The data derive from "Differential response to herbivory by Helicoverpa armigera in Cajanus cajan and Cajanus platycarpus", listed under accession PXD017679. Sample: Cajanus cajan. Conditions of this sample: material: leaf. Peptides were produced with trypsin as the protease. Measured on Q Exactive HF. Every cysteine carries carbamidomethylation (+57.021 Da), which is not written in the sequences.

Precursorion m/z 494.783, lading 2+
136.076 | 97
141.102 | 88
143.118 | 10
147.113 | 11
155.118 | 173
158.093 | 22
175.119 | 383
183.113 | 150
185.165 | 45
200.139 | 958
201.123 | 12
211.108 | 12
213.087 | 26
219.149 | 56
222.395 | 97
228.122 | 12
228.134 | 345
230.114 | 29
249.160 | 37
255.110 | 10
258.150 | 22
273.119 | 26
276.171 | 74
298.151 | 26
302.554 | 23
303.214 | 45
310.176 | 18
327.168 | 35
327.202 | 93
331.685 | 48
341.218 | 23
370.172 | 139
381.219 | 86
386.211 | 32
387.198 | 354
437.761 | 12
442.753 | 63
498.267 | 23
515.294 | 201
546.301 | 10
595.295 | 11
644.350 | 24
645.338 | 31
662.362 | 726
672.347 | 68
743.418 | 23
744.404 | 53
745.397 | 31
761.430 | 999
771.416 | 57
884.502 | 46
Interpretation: NIVFKPDR, confident, 99%
Formula: C45H73N13O12; Calculated monoisotopic mass: 987.5502 Da; Intensity explained: 78%; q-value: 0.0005; Species: Cajanus cajan; Precursor neutral mass: 987.551 Da; Stretches of unproven order: P6-D7
Labelled peaks: {"y1": 175.12, "y3": 387.20, "y4": 515.29, "y4^2": 258.15, "y5": 662.36, "y5^2": 331.69, "y6": 761.43, "y6^2": 381.22, "y7^2": 437.76, "b2": 228.13, "b3": 327.20, "y1-NH3": 158.09, "y2-NH3": 273.12, "y3-NH3": 370.17, "y4-NH3": 498.27, "y5-H2O": 644.35, "y5-NH3": 645.34, "y6-H2O": 743.42, "y6-NH3": 744.40, "b2-NH3": 211.11, "b3-NH3": 310.18, "a2": 200.14, "internal PD": 213.09, "internal FK": 276.17}